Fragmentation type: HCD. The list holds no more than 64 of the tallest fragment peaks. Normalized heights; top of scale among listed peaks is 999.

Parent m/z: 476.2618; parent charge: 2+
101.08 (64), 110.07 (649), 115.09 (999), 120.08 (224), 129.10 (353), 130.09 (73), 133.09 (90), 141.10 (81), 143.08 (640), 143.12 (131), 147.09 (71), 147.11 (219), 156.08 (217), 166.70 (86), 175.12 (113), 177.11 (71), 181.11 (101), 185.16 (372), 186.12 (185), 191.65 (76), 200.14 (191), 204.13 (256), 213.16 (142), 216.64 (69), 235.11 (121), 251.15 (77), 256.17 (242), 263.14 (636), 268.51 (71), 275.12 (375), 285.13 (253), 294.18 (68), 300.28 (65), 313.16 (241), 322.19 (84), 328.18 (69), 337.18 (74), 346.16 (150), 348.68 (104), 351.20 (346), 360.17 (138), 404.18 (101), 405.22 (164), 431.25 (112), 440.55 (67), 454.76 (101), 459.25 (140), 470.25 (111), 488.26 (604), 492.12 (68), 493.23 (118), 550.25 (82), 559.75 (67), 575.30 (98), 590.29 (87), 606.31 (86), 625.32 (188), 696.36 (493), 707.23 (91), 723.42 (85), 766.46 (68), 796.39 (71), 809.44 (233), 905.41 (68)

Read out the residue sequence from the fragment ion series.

With m/z 476.2618 and charge 2+, the precursor has a neutral mass of 950.509 Da.

y series, read from the C-terminus, starting from water plus a proton (19.018):
y1 147.11: +128.09 = K
y2 204.13: +57.02 = G
y3 351.20: +147.07 = F
y4 488.26: +137.06 = H
y5 625.32: +137.06 = H
y6 696.36: +71.04 = A
y7 809.44: +113.08 = L/I
From the last y ion to the whole peptide (MH+): 142.08 = perhaps A + A

b ions in order from the N-terminus, measured from a proton (1.007):
b 143.08: +142.07 = perhaps A + A
b 256.17: +113.09 = L/I

The steps fix {142.07}LAHHFGK, where a mass stands for residues that they leave open. Each L may be isoleucine.

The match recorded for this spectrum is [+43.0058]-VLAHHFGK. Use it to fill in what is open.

[+43.0058]-V weighs 142.074, for the gap of 142.07.
The whole peptide comes to 950.509 Da, against 950.509 measured.

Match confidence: 0.99
Annotation: a1 (115.09), immonium H (110.07), b1 (143.08), y4 (488.26), y6 (696.36), internal HH (275.12), y1-H2O (129.10), y3 (351.20), y2 (204.13), internal HF (285.13), b2 (256.17), y5²⁺ (313.16), y7 (809.44), immonium F (120.08), y1 (147.11), y5 (625.32), y2-H2O (186.12), y7²⁺ (405.22), internal AHH (346.16), internal LAHH (459.25), internal AHHF (493.23), y4-H2O (470.25), y6²⁺ (348.68), internal LAH (322.19), y1-NH3 (130.09)